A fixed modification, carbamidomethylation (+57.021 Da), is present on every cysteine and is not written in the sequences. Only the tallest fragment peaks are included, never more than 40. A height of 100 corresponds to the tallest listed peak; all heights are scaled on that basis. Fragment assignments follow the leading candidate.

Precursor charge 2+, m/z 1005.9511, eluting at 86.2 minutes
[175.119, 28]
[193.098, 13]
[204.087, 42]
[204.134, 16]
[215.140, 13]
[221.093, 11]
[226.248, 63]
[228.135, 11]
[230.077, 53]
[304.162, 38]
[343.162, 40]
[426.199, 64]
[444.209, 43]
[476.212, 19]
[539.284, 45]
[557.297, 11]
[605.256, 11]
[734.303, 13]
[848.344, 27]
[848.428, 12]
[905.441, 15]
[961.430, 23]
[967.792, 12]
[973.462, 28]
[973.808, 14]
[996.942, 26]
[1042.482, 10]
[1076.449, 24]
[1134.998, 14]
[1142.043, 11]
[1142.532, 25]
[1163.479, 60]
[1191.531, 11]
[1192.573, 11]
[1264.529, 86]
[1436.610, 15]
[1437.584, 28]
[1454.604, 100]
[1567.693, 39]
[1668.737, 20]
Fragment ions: y1 175.119, int. LT 215.140, int. NL 228.135, b2 230.077, y2 304.162, b3 343.162, b4-H2O 426.199, b4 444.209, y4 476.212, b5-H2O 539.284, b5 557.297, y5 605.256, y6 734.303, y7 848.344, b7 848.428, y8 961.430, prec-H2O^2+ 996.942, y9 1076.449, y10 1163.479, y11 1264.529, y12-H2O 1436.610, y12-NH3 1437.584, y12 1454.604, y13 1567.693, y14 1668.737
Top hit: DNLTLW[+3.9949]TSDLNEEGDER
Match probability: 0.90
Modifications: oxidation to kynurenine on W6 | Chemical formula: C82H127N23O36 | Matched intensity: 74% | Residues whose order the peaks leave open: D1-N2, G14-D15

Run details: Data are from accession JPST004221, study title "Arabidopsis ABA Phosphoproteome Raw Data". Organism(s): Arabidopsis thaliana. The protease used was trypsin. Instrument: Q Exactive; fragmentation: HCD.